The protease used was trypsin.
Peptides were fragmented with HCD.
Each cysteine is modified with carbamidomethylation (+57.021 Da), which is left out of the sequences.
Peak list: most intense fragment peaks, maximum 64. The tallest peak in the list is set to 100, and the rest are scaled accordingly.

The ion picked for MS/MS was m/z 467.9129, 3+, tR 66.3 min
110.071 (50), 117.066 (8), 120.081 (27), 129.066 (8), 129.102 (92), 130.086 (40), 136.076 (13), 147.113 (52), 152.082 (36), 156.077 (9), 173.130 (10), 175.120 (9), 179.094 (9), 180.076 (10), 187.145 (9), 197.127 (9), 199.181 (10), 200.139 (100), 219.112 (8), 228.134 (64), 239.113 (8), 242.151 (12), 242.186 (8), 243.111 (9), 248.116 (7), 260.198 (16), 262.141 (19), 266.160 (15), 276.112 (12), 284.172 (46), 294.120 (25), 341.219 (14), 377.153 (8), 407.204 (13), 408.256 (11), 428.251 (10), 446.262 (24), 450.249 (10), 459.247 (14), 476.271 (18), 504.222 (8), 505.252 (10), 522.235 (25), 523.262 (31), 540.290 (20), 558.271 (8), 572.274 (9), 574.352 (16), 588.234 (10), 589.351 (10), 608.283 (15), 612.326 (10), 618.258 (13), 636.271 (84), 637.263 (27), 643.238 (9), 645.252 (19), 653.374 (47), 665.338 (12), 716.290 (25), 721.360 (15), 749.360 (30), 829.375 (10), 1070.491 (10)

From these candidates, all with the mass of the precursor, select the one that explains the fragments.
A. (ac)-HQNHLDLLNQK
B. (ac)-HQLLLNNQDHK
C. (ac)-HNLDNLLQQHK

C. Ion matches (b and y): 2 for A, 3 for B and 10 for C.

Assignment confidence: strong, 90%
Fragment ions: 147.113: y1, 284.172: y2, 540.290: y4, 653.374: y5, 180.076: b1, 294.120: b2, 407.204: b3, 522.235: b4, 636.271: b5, 749.360: b6, 129.102: y1-H2O, 130.086: y1-NH3, 266.160: y2-H2O, 523.262: y4-NH3, 276.112: b2-H2O, 504.222: b4-H2O, 152.082: a1, 608.283: a5, 721.360: a6, 200.139: NL-CO internal, 228.134: NL internal, 242.151: LQ internal, 341.219: NLL internal, 110.071: imm(H)